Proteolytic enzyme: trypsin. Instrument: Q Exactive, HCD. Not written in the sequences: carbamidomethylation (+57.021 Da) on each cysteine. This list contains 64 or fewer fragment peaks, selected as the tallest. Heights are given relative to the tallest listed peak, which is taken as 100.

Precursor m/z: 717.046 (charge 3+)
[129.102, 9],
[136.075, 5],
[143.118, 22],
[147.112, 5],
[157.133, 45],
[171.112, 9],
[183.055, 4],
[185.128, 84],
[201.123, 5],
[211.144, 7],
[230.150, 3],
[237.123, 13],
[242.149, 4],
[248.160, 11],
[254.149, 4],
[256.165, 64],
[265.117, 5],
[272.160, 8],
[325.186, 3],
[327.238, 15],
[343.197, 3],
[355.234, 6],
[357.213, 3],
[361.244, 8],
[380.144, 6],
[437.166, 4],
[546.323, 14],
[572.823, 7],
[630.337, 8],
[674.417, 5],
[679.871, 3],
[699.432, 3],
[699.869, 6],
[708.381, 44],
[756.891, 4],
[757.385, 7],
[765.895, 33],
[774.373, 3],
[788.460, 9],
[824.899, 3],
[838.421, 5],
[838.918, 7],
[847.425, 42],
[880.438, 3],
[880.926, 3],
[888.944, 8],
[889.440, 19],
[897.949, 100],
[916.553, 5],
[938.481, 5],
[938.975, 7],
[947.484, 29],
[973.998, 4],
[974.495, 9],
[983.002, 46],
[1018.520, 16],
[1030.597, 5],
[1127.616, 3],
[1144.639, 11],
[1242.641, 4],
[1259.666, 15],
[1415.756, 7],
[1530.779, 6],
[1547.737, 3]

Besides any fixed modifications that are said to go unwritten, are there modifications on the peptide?
The answer is yes: deamidation on N7.

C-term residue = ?
K, that is, lysine.

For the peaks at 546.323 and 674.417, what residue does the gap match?
A difference of 128.094 is observed; it matches lysine (K), residue mass 128.095.

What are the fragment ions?
147.112  y1+ +K
248.160  y2+ +T
361.244  y3+ +L
546.323  y5+ +GQ
674.417  y6+ +K
788.460  y7+ +N
916.553  y8+ +K
1030.597  y9+ +N
1144.639  y10+ +N
572.823  y10++
1259.666  y11+ +D
630.337  y11++
679.871  y12++ +V
1415.756  y13+ +G
708.381  y13++
1530.779  y14+ +N[+0.9840]
765.895  y14++
847.425  y15++ +Y
897.949  y16++ +T
947.484  y17++ +V
983.002  y18++ +A
1018.520  y19++ +A
185.128  b2+ +LA
256.165  b3+ +A
355.234  b4+ +V
129.102  y1-H2O+
230.150  y2-H2O+
1127.616  y10-NH3+
1242.641  y11-NH3+
699.869  y13-NH3++
756.891  y14-H2O++
757.385  y14-NH3++
838.421  y15-H2O++
838.918  y15-NH3++
888.944  y16-H2O++
889.440  y16-NH3++
938.481  y17-H2O++
938.975  y17-NH3++
973.998  y18-H2O++
974.495  y18-NH3++
157.133  a2+
327.238  a4+
143.118  int(AV-CO)
171.112  int(AV)
201.123  int(VT)
237.123  int(TY-CO)
242.149  int(QL)
254.149  int(AVT-H2O)
265.117  int(TY)
272.160  int(AVT)
325.186  int(QLT-H2O)
343.197  int(QLT)
380.144  int(TYN[+0.9840])
437.166  int(TYN[+0.9840]G)
136.075  Imm-Y

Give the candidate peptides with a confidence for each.
1) LAAVTYN[+0.9840]GVDNNKNKGQLTK | very strong

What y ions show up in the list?
y1, y2, y3, y5, y6, y7, y8, y9, y10, y11, y12, y13, y14, y15, y16, y17, y18 and y19.

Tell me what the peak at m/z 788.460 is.
The identity of the m/z 788.460 peak is y7+: the last 7 residues (NKGQLTK), charge 1+.